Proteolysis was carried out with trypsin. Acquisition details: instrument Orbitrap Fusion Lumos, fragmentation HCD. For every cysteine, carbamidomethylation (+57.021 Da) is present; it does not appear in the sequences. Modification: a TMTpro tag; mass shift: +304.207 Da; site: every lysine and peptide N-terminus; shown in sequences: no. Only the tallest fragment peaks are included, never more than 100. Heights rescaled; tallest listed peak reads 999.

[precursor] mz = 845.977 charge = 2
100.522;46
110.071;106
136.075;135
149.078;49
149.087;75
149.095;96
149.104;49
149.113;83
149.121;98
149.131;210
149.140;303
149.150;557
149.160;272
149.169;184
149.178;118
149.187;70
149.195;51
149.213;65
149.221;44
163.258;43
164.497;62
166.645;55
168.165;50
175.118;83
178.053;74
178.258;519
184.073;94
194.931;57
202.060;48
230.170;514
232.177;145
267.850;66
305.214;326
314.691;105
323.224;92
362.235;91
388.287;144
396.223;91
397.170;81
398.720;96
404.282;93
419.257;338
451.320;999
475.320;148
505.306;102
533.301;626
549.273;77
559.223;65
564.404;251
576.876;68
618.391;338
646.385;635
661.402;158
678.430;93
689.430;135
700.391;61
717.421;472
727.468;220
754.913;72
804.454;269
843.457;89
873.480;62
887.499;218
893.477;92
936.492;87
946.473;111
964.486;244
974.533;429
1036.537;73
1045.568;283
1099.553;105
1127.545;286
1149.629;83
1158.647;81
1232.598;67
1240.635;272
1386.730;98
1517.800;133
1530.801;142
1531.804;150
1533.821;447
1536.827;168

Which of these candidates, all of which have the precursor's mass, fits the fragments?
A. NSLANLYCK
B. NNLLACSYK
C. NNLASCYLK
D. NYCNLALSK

NNLASCYLK, candidate C. Matches (b and y ions) = 5 for A, 7 for B, 15 for C and 3 for D.

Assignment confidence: 99%
Identified fragments: 136.075 immonium Y, 305.214 tag ion, 419.257 b1+, 451.320 y1+, 505.306 a2+, 533.301 b2+, 564.404 y2+, 618.391 a3+, 646.385 b3+, 689.430 a4+, 700.391 b4-NH3+, 717.421 b4+, 727.468 y3+, 804.454 b5+, 887.499 y4+, 936.492 a6+, 946.473 b6-H2O+, 964.486 b6+, 974.533 y5+, 1045.568 y6+, 1099.553 a7+, 1127.545 b7+, 1158.647 y7+, 1240.635 b8+